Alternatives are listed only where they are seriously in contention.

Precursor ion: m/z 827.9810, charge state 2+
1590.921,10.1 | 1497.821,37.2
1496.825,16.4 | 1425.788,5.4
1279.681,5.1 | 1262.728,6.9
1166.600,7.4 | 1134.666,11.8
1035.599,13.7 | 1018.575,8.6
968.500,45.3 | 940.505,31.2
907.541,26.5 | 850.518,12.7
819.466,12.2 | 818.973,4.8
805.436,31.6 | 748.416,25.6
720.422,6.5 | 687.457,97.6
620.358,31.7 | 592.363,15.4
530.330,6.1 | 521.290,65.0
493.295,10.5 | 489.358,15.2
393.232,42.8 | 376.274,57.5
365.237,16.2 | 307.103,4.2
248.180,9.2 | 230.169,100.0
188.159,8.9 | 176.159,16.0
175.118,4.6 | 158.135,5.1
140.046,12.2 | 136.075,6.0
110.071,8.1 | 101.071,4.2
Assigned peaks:
376.27  y1+
489.36  y2+
687.46  y4+
850.52  y5+
907.54  y6+
1035.60  y7+
1134.67  y8+
1262.73  y9+
393.23  b1+
521.29  b2+
620.36  b3+
748.42  b4+
805.44  b5+
968.50  b6+
1166.60  b8+
1279.68  b9+
1018.58  y7-NH3+
365.24  a1+
493.30  a2+
592.36  a3+
720.42  a4+
940.51  a6+
818.97  prec-H2O++
819.47  prec-NH3++
101.07  immonium Q
136.08  immonium Y
230.17  tag ion
Peptide matches: {"[TMT6plex]-YQVQGYPTIK[TMT6plex]": "almost certain"}
Mods: a TMT 6/10/11-plex tag on the N-terminus and a TMT 6/10/11-plex tag on K10
Formula: C72[13C]8H125N15[15N]2O20
Mass error: -1.3 ppm
Explained intensity: 83%
Backbone bonds with an ion: 8 of 9
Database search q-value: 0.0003
From protein: protein disulfide-isomerase (NEMVEDRAFT_v1g117546, A7SGL1)
Residues: 216-225
Species: Nematostella vectensis
Stretches of unproven order: P7-T8

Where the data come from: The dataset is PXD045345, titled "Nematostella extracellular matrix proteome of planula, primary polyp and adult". Species sampled: Nematostella vectensis. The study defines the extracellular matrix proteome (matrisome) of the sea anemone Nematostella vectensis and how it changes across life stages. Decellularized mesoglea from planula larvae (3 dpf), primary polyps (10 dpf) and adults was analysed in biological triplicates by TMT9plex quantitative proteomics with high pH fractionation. Experimental condition: material: decellularized mesoglea (extracellular matrix). The digestion used trypsin. Recorded on Q Exactive.